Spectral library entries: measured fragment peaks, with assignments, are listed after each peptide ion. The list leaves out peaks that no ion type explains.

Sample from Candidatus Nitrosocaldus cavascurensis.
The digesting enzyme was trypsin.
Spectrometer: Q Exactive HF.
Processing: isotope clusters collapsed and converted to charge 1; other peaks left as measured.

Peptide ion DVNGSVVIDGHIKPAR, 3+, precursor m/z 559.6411
169.097	6	int. PA
172.071	7	int. NG
175.119	6	y(1)
187.108	100	a(2)
215.103	18	b(2)
226.119	5	int. GSV-H2O
241.093	11	int. NGS-H2O
244.129	4	int. GSV
259.104	4	int. NGS
329.145	2	b(3)
343.209	22	y(3)
358.172	5	int. VNGS
423.198	3	int. IDGH
471.303	17	y(4)
584.388	13	y(5)
721.446	5	y(6)
722.901	2	y(14)-H2O++
778.468	39	y(7)
893.494	48	y(8)
988.563	3	y(9)-H2O
1006.578	67	y(9)
1105.647	64	y(10)
1204.714	26	y(11)
1291.749	14	y(12)
1330.754	4	y(13)-H2O
1348.769	29	y(13)
1445.783	16	y(14)-NH3
1462.811	34	y(14)
ID confidence: 0.99